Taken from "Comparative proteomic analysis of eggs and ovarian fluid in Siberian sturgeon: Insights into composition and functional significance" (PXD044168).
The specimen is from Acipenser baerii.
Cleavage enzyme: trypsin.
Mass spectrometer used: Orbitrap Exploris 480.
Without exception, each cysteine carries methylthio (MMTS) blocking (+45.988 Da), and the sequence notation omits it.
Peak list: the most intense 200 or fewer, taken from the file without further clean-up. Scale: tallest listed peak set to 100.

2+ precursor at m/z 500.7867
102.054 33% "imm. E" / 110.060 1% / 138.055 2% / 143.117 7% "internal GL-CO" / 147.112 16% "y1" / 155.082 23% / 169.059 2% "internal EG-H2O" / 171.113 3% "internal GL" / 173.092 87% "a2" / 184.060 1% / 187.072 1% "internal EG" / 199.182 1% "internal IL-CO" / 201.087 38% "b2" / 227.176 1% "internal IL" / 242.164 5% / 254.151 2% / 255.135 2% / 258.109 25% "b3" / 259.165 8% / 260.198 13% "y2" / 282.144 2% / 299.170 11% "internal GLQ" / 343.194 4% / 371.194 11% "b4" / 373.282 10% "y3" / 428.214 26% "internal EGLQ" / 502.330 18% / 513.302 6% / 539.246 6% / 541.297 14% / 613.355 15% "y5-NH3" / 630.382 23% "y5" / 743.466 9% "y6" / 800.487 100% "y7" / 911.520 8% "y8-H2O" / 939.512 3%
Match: AEGLQEILK
ID confidence: firm
PTMs: none | Mass error: -1.2 ppm | Matched intensity: 82% | Bonds covered: 6 of 8 | Order not shown by the fragments: A1-E2, Q5-E6